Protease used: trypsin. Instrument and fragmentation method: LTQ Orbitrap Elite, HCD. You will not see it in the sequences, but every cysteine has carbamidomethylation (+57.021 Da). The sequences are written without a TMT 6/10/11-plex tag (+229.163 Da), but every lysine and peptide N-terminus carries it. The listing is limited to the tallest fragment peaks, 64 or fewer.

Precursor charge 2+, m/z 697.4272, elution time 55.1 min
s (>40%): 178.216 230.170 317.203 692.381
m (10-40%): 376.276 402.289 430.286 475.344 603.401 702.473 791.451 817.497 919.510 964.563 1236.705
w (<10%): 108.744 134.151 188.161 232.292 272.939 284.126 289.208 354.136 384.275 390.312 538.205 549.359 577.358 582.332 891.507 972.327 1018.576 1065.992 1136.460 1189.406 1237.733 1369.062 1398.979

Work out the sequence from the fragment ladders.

The precursor is at m/z 697.4272, its charge is 2+, and its neutral mass is 1392.840 Da.

y series read C-terminus first; origin at water plus a proton (19.018):
y1 376.276: +357.258 = K(+229.16)
y2 475.344: +99.068 = V
y3 603.401: +128.057 = Q
y4 702.473: +99.072 = V
y5 817.497: +115.024 = D
y6 964.563: +147.066 = F
The gap from the last y ion to the whole peptide (MH+) is 429.28, which corresponds to possibly L/I + S, or T + V, after taking off the terminal +229.16

b fragments, read from the N-terminus, starting with one proton (1.007):
b1 317.203: +316.196 = S with the terminal +229.16
b2 430.286: +113.083 = L/I
b3 577.358: +147.072 = F
b4 692.381: +115.023 = D
b5 791.451: +99.070 = V
b6 919.510: +128.059 = Q
b7 1018.576: +99.066 = V
What is left from the last b ion to MH+ less water: 357.26 = K(+229.16)

The matching sequence is SLFDVQVK, which has a calculated mass of 1392.838 Da. Telling L from I takes more than these masses.

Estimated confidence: 99%
Fragment ions: b4 (692.381), tag ion (230.170), b1 (317.203), y1 (376.276), b6 (919.510), b2 (430.286), b5 (791.451), y4 (702.473), y2 (475.344), y3 (603.401), a2 (402.289), y5 (817.497), y6 (964.563), a6 (891.507), b3 (577.358), a1 (289.208), b7 (1018.576), a3 (549.359)